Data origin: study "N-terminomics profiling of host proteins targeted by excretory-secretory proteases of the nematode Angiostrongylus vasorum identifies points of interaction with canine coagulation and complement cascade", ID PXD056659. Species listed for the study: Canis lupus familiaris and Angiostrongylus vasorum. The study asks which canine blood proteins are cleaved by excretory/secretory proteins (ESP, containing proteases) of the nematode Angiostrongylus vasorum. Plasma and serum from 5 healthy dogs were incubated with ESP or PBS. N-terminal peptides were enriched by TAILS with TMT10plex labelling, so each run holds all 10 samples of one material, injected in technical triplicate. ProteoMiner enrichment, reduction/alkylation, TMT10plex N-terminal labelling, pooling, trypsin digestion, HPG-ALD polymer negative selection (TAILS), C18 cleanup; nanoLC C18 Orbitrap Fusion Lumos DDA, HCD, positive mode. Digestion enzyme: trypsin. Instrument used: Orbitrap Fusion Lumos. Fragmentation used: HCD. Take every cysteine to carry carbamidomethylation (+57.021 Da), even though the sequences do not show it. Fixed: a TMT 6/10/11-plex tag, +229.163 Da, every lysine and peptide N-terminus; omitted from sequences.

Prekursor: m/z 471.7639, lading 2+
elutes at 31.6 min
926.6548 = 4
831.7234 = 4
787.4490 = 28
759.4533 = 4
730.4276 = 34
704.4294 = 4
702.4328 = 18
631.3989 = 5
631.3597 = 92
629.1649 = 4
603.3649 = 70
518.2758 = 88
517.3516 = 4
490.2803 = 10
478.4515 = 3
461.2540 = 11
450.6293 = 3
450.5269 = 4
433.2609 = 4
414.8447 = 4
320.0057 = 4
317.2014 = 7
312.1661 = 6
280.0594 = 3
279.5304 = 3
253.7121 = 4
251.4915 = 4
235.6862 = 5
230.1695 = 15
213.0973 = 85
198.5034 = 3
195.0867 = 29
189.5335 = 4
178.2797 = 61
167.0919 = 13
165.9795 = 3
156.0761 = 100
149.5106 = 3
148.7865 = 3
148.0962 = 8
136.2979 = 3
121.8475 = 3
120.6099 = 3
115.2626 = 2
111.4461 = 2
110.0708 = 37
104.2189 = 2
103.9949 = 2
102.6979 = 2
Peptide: SGSGLVGH (secure)
Modified residues: only the fixed ones
Error: -0.1 ppm
Intensity explained: 78%
Order not fixed by the main ion series: G2-S3
Labelled peaks: imm H at 110.0708; y1+ at 156.0761; y2-H2O+ at 195.0867; y2+ at 213.0973; whole tag at 230.1695; y3+ at 312.1661; b1+ at 317.2014; a3+ at 433.2609; b3+ at 461.2540; a4+ at 490.2803; b4+ at 518.2758; a5+ at 603.3649; b5+ at 631.3597; a6+ at 702.4328; b6+ at 730.4276; a7+ at 759.4533; b7+ at 787.4490